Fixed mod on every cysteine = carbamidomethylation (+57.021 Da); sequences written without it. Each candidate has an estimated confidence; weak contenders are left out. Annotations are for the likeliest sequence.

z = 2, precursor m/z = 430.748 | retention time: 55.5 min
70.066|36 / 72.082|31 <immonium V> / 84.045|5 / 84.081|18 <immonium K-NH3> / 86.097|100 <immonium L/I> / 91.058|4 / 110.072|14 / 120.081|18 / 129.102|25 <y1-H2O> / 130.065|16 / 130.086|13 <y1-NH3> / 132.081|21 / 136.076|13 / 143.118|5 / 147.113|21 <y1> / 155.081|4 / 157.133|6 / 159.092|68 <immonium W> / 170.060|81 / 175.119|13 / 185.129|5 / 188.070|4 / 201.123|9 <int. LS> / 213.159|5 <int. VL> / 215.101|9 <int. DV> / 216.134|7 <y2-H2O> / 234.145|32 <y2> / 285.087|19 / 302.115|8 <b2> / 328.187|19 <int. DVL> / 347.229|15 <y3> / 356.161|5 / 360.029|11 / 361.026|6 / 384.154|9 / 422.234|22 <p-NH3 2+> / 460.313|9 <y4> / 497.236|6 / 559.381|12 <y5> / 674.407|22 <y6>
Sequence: WDVLLSK
Conf.: high
Chemical formula: C41H65N9O11
Calculated monoisotopic mass: 859.4804 Da
Intensity explained: 60%
Bonds covered: 6 of 6
Source protein: Uncharacterized protein (MXAN_6228, Q1CZ14)
Measured neutral mass: 859.481 Da
Order taken from the database: none

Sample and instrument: This sample is of Myxococcus xanthus DK 1622 origin. Sample details: strain: DK1622 derivative. Cleavage enzyme: trypsin. The instrument in this experiment was Q Exactive.